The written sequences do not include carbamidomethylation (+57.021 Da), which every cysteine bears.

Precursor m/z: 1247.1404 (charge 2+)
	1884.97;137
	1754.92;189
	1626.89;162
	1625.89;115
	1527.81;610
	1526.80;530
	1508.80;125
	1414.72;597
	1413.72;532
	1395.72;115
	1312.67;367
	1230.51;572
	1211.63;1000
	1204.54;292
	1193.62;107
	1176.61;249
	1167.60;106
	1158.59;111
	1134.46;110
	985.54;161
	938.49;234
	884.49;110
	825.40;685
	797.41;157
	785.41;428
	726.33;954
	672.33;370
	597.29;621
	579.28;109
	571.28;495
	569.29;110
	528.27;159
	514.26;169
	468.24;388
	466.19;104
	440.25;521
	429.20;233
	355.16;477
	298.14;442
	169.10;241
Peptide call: (+43.01)-VPAEGLEEVLTTPETVLTGHTEK
Reliability: 99%
Elemental formula: C108H177N27O40
Calculated mass: 2492.2646 Da
Mass error: +0.7 ppm
Explained intensity: 64%
Protein's organism: Homo sapiens
Neutral mass: 2492.266 Da
Marked peaks: 298.14 is internal-PAE; 355.16 is internal-PAEG; 429.20 is internal-EGLE; 468.24 is internal-PAEGL; 514.26 is y4; 571.28 is y5; 597.29 is internal-PAEGLE; 672.33 is y6; 785.41 is y7; 884.49 is y8; 985.54 is y9; 1167.60 is y22-NH3++; 1193.62 is y11-H2O; 1211.63 is y11; 1312.67 is y12; 1395.72 is y13-H2O; 1413.72 is y13; 1414.72 is y13 iso1; 1508.80 is y14-H2O; 1526.80 is y14; 1527.81 is y14 iso1; 1625.89 is y15; 1626.89 is y15 iso1; 1754.92 is y16

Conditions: The sample analysed here came from Homo sapiens. Sample conditions: clinical group: histologically normal; time: adult; material: CD4+ T cells; extract: basic reversed-phase peptide fractionation; method: basic reversed-phase fractionation, LTQ Orbitrap Elite; fraction: 09. Cleavage enzyme: trypsin. The experiment used HCD for fragmentation.